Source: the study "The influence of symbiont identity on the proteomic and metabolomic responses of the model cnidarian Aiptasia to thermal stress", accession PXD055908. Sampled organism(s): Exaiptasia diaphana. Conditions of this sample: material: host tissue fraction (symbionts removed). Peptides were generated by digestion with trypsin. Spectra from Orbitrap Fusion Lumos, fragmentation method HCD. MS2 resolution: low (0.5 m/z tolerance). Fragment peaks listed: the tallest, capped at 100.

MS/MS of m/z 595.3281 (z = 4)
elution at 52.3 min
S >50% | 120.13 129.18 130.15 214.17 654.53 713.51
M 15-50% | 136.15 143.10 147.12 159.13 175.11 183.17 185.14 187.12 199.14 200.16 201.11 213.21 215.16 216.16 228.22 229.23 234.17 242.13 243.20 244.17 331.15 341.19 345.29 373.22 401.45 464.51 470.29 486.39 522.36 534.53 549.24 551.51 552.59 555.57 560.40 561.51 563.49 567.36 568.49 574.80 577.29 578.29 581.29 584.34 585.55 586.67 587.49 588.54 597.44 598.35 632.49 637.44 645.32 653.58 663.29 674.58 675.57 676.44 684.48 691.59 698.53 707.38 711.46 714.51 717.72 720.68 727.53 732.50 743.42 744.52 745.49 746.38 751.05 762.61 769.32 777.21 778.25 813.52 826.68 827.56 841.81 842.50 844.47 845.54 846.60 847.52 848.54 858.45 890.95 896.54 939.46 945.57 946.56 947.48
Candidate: [+57.0215]-ALLDKEVLDQEKGHLADVLSK
Confidence in the match: low, 55%
Also possible: ALLD[+57.0215]KEVLDQEKGHLADVLSK (very low, 10%); ALLDKE[+57.0215]VLDQEKGHLADVLSK (very low, 5%); ALLDK[+57.0215]EVLDQEKGHLADVLSK (very low, 5%)
The doubt is over which residue is modified.
Peaks accounted for (top candidate): 214.17 a2, 129.18 b1 or y1-H2O, 751.05 y20+++, 745.49 y7, 147.12 y1, 826.68 y15++, 675.57 y18+++, 777.21 y14++, 234.17 y2, 534.53 y10++, 720.68 b12++ or y13++, 561.51 y5, 632.49 y6, 242.13 b2, 890.95 y16++, 727.53 b6 or y7-H2O, 711.46 b12-H2O++ or y13-H2O++, 939.46 y9 or b8